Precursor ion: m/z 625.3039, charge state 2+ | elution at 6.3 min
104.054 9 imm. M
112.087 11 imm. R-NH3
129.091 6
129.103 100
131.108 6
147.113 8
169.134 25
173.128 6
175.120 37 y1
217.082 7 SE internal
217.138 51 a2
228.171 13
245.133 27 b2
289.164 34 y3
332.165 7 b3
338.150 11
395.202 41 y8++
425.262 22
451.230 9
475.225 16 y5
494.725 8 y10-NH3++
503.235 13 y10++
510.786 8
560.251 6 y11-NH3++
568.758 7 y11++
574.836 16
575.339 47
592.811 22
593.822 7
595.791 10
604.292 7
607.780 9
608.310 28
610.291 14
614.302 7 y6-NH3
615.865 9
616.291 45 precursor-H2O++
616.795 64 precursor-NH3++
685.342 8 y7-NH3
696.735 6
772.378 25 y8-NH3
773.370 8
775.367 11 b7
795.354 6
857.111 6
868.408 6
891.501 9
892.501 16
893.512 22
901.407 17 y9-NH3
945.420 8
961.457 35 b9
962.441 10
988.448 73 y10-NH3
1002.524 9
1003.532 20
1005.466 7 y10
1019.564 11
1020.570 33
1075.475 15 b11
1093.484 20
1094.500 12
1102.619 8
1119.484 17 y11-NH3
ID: LMSESARGEGGR [near certain]
PTMs: none | Molecular formula: C48H84N18O19S | Calculated monoisotopic mass: 1248.5881 Da | Mass error: +4.1 ppm | Explained intensity: 50% | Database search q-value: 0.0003 | Organism: Acididesulfobacillus acetoxydans | Measured neutral mass: 1248.593 Da | Order taken from the database: S5-R7, G8-E9

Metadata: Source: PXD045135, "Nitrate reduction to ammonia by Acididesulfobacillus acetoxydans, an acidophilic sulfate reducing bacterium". The sample was sourced from Acididesulfobacillus acetoxydans. For digestion, trypsin was used. Instrument: Orbitrap Exploris 480 (fragmentation by HCD).